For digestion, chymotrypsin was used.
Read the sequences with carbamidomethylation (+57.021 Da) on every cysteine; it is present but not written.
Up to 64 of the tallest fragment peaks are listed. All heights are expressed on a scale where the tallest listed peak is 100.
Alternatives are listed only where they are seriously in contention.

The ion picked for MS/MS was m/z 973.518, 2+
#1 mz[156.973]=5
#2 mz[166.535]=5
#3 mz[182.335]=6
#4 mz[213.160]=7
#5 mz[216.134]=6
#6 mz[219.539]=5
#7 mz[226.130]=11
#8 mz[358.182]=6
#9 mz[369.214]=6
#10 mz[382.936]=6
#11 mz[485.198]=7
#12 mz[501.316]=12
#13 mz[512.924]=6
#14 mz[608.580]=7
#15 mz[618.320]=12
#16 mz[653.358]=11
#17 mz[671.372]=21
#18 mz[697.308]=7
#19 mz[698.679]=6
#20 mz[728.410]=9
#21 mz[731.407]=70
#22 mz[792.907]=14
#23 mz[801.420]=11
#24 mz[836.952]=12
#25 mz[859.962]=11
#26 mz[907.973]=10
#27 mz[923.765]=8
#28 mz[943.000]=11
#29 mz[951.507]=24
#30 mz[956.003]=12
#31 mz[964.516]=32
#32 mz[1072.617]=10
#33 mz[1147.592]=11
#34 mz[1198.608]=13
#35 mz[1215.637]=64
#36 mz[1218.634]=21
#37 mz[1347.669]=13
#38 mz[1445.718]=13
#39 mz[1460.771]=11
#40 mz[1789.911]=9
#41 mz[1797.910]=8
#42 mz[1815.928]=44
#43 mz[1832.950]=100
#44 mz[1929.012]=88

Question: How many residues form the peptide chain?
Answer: Residue count: 17.

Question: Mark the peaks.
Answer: 501.316 y(4) | 731.407 y(6) +TE | 1147.592 y(10) | 1218.634 y(11) +A | 1347.669 y(12) +E | 1460.771 y(13) +L | 1789.911 y(16) +NSK | 358.182 b(3) +RNS | 728.410 b(6) +KLE | 1215.637 b(11) | 1445.718 b(13) +TE | 801.420 b(14) 2+ +R | 907.973 b(16) 2+ +VN | 1198.608 b(11)-NH3 | 792.907 b(14)-NH3 2+ | 1797.910 b(16)-NH3 | 964.516 p-H2O 2+ | 216.134 int. SK

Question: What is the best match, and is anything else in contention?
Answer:
1) RNSKLEASTIDTERVNL - almost certain

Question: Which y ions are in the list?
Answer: y4, y6, y10, y11, y12, y13 and y16.